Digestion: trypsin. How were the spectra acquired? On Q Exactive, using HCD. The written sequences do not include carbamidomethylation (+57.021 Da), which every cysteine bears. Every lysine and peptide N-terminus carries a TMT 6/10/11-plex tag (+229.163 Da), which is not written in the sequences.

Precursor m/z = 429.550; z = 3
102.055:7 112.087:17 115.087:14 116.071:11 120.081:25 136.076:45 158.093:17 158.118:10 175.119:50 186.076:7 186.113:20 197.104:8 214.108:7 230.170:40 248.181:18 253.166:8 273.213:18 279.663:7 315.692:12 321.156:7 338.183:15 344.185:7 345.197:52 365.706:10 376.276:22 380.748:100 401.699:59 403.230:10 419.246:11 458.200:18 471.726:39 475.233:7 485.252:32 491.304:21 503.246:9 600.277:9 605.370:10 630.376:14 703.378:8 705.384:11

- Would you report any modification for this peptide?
  Affirmative: deamidation on N1.

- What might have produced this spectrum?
  N(+0.98)GREDFYR - 0.99

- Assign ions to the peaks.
  - imm E, 102.055
- imm R-NH3, 112.087
- imm F, 120.081
- imm Y, 136.076
- y1-NH3, 158.093
- y1, 175.119
- tag ion, 230.170
- b3++, 279.663
- y2-NH3, 321.156
- y2, 338.183
- b4++, 344.185
- b1, 345.197
- b5++, 401.699
- internal GRED, 458.200
- y7++, 471.726
- b6++, 475.233
- y3, 485.252
- y4, 600.277

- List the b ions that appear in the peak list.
  b1, b3, b4, b5 and b6.

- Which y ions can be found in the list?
  y1, y2, y3, y4 and y7.

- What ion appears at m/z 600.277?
  m/z 600.277 is due to y4, that is, the last 4 residues (DFYR), charge 1+.

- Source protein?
  Tenascin (Tnc, Q80YX1), residues 1940 to 1947.